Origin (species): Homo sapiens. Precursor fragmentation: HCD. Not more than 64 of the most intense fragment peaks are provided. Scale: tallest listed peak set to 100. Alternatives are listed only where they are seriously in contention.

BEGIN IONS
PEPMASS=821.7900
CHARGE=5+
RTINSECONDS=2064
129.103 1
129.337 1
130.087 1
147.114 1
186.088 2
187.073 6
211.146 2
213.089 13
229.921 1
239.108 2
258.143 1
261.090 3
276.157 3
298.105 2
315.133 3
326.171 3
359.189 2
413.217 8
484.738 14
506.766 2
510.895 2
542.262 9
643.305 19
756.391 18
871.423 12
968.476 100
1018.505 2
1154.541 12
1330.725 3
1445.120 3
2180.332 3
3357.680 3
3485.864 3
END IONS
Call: DTSGAENAAVSAMLHAVAASRLPVC[Carbamidomethyl]SQQQGEPDLTEHEK - low
Peak assignments:
ion	m/z
y1-H2O	129.10
y1-NH3	130.09
y1	147.11
int NA	186.09
int GE	187.07
int LP	211.15
int PD	213.09
y2-H2O	258.14
y2	276.16
int AEN	315.13
int PDL	326.17
y3	413.22
y8++	484.74
y4	542.26
y5	643.31
y6	756.39
y7	871.42
y8	968.48
y10	1154.54